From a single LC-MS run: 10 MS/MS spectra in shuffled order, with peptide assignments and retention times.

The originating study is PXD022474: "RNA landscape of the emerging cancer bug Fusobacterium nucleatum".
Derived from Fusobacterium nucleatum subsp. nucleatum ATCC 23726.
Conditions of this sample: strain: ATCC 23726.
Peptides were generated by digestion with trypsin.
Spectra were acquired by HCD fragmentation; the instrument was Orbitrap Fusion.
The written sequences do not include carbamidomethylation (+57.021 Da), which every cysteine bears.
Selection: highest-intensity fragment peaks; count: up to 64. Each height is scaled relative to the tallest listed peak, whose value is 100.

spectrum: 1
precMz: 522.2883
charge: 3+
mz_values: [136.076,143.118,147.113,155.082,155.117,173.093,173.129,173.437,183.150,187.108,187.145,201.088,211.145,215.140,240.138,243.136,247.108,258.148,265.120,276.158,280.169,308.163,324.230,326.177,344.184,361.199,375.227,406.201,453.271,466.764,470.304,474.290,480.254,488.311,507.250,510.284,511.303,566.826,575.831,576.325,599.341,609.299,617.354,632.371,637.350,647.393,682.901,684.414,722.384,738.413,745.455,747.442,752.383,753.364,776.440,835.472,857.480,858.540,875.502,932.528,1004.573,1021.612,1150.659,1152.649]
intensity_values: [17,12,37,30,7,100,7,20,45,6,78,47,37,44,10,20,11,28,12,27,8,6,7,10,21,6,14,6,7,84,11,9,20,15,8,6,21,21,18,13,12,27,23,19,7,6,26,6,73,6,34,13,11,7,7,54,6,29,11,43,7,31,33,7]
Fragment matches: y1 +K 147.113, y2 +E 276.158, y3 +V 375.227, y4 +L 488.311, y5 +E 617.354, y6 +K 745.455, y7 +L 858.540, y8 +Y 1021.612, y8²⁺ 511.303, y9 +E 1150.659, y9²⁺ 575.831, y10²⁺ +L 632.371, y11²⁺ +T 682.901, b2 +AE 201.088, y2-H2O 258.148, y4-H2O 470.304, y5-H2O 599.341, y8-NH3 1004.573, y9-H2O²⁺ 566.826, y12-H2O²⁺ 738.413, a2 173.093, internal ETL-H2O 326.177, internal ETL 344.184, internal LEY 406.201, internal TLEY 507.250, immonium Y 136.076
Candidate sequences:
1) AETLEYLKELVEK - 99%
tR = 32.4 min

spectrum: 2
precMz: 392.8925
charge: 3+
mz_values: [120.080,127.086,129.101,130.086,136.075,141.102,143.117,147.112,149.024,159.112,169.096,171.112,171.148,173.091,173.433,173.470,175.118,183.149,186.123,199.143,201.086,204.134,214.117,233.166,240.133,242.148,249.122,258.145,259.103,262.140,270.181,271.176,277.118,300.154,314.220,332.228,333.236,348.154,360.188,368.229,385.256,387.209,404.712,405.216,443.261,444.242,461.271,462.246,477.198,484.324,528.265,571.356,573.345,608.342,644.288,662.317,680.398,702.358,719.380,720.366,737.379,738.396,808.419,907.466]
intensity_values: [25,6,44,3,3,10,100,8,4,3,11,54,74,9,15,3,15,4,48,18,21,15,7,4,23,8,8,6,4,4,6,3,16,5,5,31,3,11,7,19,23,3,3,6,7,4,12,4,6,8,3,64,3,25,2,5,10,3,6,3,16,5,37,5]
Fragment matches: y1 +K 147.112, y2 +G 204.134, y3 +K 332.228, y4 +E 461.271, y5 +F 608.342, y6 +E 737.379, y7 +A 808.419, y7²⁺ 404.712, b2 +VV 199.143, b3 +A 270.181, y1-H2O 129.101, y1-NH3 130.086, y2-H2O 186.123, y3-H2O 314.220, y4-H2O 443.261, y4-NH3 444.242, y6-H2O²⁺ 360.188, a2 171.148, internal AVA 242.148, internal VAE 300.154, internal AEF 348.154, internal AEFE 477.198, immonium F 120.080
Candidate sequences:
1) VVAVAEFEKGK - 99%
tR = 23.5 min

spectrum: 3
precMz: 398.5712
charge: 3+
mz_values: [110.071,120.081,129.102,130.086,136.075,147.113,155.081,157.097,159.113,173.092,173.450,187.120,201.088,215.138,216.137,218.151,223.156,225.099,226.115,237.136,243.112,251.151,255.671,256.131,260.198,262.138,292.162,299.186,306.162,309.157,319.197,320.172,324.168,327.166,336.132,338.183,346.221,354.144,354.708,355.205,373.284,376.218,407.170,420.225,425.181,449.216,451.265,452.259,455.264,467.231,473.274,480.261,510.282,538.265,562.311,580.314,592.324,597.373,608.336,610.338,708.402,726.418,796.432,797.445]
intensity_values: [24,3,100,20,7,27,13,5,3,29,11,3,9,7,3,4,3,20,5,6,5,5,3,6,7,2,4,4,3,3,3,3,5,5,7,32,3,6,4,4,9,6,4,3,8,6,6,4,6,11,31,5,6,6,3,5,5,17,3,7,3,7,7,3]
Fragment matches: y1 +K 147.113, y2 +A 218.151, y3 +T 319.197, y4 +G 376.218, y5 +P 473.274, y5²⁺ 237.136, y6 +H 610.338, y7²⁺ +V 355.205, y8 +S 796.432, y1-H2O 129.102, y1-NH3 130.086, y5-H2O 455.264, y6-H2O 592.324, b10-NH3²⁺ 480.261, internal PGT 256.131, internal SVH 324.168, internal PGTA 327.166, immonium H 110.071
Candidate sequences:
1) IKGVSVHPGTAK - 99%
tR = 17.2 min

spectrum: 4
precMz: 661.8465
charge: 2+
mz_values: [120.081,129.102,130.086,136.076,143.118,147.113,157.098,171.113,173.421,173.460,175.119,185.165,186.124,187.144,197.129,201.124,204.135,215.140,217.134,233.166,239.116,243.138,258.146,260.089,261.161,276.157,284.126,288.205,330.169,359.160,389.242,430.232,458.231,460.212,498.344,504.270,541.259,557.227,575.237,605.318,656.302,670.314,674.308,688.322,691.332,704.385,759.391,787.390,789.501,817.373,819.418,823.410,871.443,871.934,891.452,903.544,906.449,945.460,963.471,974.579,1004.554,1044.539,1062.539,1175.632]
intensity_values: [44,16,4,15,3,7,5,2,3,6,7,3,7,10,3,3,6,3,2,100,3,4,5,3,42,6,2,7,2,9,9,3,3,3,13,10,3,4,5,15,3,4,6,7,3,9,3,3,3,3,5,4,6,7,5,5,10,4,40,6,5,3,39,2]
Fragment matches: y1 +K 147.113, y2 +E 276.157, y3 +I 389.242, y4 +D 504.270, y5 +T 605.318, y6 +V 704.385, y8 +SD 906.449, y9 +G 963.471, y10 +V 1062.539, y11 +I 1175.632, b2 +FI 261.161, y1-H2O 129.102, y1-NH3 130.086, y2-H2O 258.146, y9-H2O 945.460, y10-H2O 1044.539, a2 233.166, internal VG 157.098, internal VT 201.124, internal IE-CO 215.140, internal IE 243.138, internal GSD 260.089, internal TDI 330.169, internal VGSD 359.160, immonium F 120.081
Candidate sequences:
1) FIVGSDVTDIEK - 99%
tR = 28.7 min

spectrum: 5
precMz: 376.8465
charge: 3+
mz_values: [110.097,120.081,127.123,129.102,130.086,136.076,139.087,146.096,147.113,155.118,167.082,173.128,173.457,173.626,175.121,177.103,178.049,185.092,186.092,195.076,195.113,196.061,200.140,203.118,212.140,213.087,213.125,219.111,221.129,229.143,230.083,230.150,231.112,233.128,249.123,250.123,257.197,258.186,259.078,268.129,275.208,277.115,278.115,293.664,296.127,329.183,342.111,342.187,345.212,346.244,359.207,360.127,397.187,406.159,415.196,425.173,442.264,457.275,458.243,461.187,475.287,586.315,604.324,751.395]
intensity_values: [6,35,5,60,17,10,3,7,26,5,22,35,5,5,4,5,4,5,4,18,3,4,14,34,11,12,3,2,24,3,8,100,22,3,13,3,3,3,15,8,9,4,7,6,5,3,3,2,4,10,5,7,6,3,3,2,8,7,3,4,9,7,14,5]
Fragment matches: y1 +K 147.113, y2 +K 275.208, y3 +A 346.244, y3²⁺ 173.626, y4 +E 475.287, y5 +E 604.324, y6 +F 751.395, y1-H2O 129.102, y1-NH3 130.086, y2-H2O 257.197, y4-H2O 457.275, y4-H2O²⁺ 229.143, y5-H2O 586.315, y5-H2O²⁺ 293.664, b2-CH4SO 213.087, b2-H2O 259.078, internal EAK 329.183, internal FEE 406.159, immonium F 120.081
Candidate sequences:
1) EM(ox)TFEEAKK - 99%
tR = 16.9 min

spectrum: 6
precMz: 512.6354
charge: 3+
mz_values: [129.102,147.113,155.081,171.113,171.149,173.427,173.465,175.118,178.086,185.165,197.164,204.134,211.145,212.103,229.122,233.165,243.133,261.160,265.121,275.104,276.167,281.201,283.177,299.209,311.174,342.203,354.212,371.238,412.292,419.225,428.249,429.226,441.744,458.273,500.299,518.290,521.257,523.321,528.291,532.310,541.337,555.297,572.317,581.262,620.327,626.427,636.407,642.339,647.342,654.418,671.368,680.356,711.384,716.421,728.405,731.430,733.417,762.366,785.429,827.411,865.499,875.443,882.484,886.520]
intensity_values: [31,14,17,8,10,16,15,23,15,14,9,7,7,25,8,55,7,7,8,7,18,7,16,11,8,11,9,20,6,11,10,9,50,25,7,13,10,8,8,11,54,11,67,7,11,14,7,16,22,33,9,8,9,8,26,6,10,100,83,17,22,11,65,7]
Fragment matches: y1 +R 175.118, y3 +PV 371.238, y4 +S 458.273, y5 +N 572.317, y7 +GV 728.405, y8 +G 785.429, y9 +P 882.484, y9²⁺ 441.744, b3 +KAV 299.209, b4 +E 428.249, b5 +L 541.337, b6 +I 654.418, y3-NH3 354.212, y5-NH3 555.297, y7-NH3 711.384, b3-H2O 281.201, b5-H2O 523.321, b6-H2O 636.407, a6 626.427, internal PG 155.081, internal AV 171.113, internal IP 211.145, internal PGG 212.103, internal EL 243.133, internal PGGV 311.174, internal VEL 342.203
Candidate sequences:
1) KAVELIPGGVNSPVR - 99%
tR = 26.2 min

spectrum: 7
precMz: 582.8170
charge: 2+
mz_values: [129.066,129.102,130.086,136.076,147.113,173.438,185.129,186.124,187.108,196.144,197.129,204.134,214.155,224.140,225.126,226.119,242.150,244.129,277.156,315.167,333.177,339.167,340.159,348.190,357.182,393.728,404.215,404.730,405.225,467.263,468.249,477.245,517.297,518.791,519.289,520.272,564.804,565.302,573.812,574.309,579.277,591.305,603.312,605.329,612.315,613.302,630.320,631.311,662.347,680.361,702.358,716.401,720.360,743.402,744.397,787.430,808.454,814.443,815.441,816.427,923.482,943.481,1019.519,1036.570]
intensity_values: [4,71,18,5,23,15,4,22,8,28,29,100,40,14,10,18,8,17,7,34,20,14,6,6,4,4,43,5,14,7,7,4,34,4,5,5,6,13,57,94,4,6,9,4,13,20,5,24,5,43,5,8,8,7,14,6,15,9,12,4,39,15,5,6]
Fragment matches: y1 +K 147.113, y2 +G 204.134, y3 +E 333.177, y4 +A 404.215, y5 +L 517.297, y6 +Y 680.361, y7 +K 808.454, y7²⁺ 404.730, y8 +D 923.482, y9 +L 1036.570, y9²⁺ 518.791, b2 +QL 242.150, y1-H2O 129.102, y1-NH3 130.086, y2-H2O 186.124, y2-NH3 187.108, y3-H2O 315.167, y6-H2O 662.347, b2-H2O 224.140, b2-NH3 225.126, b3-H2O 339.167, b4-H2O 467.263, b4-NH3 468.249, b5-H2O 630.320, b5-NH3 631.311, b6-H2O 743.402, b6-NH3 744.397, b7-H2O 814.443, b8-H2O 943.481, a2 214.155, p-H2O²⁺ 573.812, p-NH3²⁺ 574.309, internal LA 185.129, internal DK 244.129, internal YL 277.156, internal YLA 348.190, internal LDKY 520.272, immonium Y 136.076, y9²⁺ M+1 519.289
Candidate sequences:
1) QLDKYLAEGK - 99%
tR = 21.8 min

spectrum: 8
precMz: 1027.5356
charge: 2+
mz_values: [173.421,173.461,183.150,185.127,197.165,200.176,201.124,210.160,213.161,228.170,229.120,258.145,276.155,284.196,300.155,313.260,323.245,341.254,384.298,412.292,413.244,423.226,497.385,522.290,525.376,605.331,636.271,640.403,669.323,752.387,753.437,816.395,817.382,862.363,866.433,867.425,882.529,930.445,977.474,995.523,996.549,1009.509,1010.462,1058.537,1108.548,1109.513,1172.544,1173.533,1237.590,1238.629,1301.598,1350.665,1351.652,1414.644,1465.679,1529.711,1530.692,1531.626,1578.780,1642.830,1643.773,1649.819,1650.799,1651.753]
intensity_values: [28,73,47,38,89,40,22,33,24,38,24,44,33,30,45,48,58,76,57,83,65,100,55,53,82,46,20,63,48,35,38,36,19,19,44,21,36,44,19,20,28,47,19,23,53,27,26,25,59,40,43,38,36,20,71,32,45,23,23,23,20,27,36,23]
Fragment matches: y2 +EK 276.155, y3 +F 423.226, y4 +V 522.290, y5 +M(ox) 669.323, y6 +F 816.395, y7 +N 930.445, y9 +NQ 1172.544, y10 +E 1301.598, y11 +I 1414.644, y12 +D 1529.711, b2 +KV 228.170, b3 +I 341.254, b4 +A 412.292, b5 +I 525.376, b6 +D 640.403, b8 +IE 882.529, y2-H2O 258.145, y5-CH4SO 605.331, y9-CH4SO 1108.548, y10-CH4SO 1237.590, y11-CH4SO 1350.665, y13-CH4SO 1578.780, y14-CH4SO 1649.819, b2-H2O 210.160, b3-H2O 323.245, a2 200.176, a3 313.260, a4 384.298, internal VIA 284.196, internal AID 300.155
Candidate sequences:
1) KVIAIDIENQNFM(ox)VFEK - 99%
tR = 31.0 min

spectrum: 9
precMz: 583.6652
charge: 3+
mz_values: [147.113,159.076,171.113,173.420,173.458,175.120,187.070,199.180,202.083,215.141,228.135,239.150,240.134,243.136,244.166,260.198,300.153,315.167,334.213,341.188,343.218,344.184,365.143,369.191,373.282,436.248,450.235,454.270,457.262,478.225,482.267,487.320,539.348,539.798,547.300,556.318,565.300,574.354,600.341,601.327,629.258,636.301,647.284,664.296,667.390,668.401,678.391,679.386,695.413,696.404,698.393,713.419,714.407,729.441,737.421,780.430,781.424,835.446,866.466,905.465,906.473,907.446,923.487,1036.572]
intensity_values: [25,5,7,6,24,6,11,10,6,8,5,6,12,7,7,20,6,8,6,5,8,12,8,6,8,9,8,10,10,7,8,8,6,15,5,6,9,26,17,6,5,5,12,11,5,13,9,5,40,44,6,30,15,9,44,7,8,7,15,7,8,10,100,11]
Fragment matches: y1 +K 147.113, y2 +L 260.198, y3 +I 373.282, y4 +N 487.320, y4²⁺ 244.166, y5 +S 574.354, y6 +Y 737.421, y7 +E 866.466, y8 +G 923.487, y9 +I 1036.572, y12²⁺ +IEI 696.404, b5 600.341, b6 +I 713.419, y8-H2O 905.465, y8-NH3 906.473, b2-H2O 239.150, b2-NH3 240.134, b3-NH3 341.188, b4-NH3 454.270, b6-H2O 695.413, internal GE-CO 159.076, internal IG 171.113, internal GE 187.070, internal SN 202.083, internal TI 215.141, internal NI 228.135, internal IE 243.136, internal IGE 300.153, internal SNI 315.167, internal TIE 344.184
Candidate sequences:
1) QKTIEIIGEYSNILK - 99%
tR = 31.0 min

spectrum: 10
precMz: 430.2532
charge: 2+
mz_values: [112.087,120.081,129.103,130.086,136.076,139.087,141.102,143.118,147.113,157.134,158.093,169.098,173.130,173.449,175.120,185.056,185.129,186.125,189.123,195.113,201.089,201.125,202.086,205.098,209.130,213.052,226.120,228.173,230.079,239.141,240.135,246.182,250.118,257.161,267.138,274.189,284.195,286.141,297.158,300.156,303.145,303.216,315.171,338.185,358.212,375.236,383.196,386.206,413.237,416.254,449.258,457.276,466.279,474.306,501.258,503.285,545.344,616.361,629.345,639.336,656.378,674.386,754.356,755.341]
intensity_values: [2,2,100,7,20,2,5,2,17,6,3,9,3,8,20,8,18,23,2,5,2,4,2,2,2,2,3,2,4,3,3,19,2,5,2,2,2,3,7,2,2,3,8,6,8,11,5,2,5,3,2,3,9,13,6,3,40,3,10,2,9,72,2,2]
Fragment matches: y1 +R 175.120, y2 +V 274.189, y3 +T 375.236, y4 +V 474.306, y5 +A 545.344, y6 +E 674.386, b2 +GK 186.125, b3 +E 315.171, b4 +A 386.206, y1-NH3 158.093, y2-NH3 257.161, y3-NH3 358.212, y4-NH3 457.276, y6-H2O 656.378, b2-NH3 169.098, b3-H2O 297.158, internal VT-CO 173.130, internal EA 201.089, internal VT 201.125, internal EAV 300.156, immonium R-NH3 112.087
Candidate sequences:
1) GKEAVTVR - 99%
tR = 15.5 min